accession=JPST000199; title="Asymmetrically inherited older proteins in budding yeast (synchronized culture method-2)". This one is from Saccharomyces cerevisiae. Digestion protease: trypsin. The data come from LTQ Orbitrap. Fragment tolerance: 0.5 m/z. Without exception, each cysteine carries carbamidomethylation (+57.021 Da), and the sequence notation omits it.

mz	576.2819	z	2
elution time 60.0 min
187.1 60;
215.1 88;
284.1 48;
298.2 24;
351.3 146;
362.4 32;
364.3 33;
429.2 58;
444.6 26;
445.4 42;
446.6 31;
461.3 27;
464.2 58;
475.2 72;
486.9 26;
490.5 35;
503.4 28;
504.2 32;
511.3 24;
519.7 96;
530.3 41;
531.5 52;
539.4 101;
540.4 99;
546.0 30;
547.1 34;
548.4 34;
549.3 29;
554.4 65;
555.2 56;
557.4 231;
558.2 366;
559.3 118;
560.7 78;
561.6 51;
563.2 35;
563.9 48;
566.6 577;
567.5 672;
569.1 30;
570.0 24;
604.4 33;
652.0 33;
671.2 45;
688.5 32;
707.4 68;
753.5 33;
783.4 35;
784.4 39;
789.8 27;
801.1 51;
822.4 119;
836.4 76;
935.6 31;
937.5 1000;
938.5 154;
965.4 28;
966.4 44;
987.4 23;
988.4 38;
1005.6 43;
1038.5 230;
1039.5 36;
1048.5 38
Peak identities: 351.3 [y3 +GFK]; 464.2 [y4 +I]; 707.4 [y6 +NE]; 822.4 [y7 +D]; 937.5 [y8 +D]; 1038.5 [y9 +T]; 519.7 [y9^2+]; 215.1 [b2 +IT]; 445.4 [b4 +DD]; 559.3 [b5 +N]; 1005.6 [b9]; 671.2 [b6-NH3]; 783.4 [b7-H2O]; 784.4 [b7-NH3]; 987.4 [b9-H2O]; 988.4 [b9-NH3]; 187.1 [a2]; 567.5 [parent-H2O^2+]; 938.5 [y8 iso1]; 1039.5 [y9 iso1]
ID: ITDDNEIGFK
Probability: 99%
Formula: C50H78N12O19 | Calculated monoisotopic mass: 1150.5506 Da | Error: -1.2 ppm | Matched intensity: 52% | Bonds covered: 8 of 9 | From protein: Rho-GTPase-activating protein RGD2 (RGD2, P43556) | Residues: 682-691 | Organism: Saccharomyces cerevisiae | Observed mass: 1150.549 Da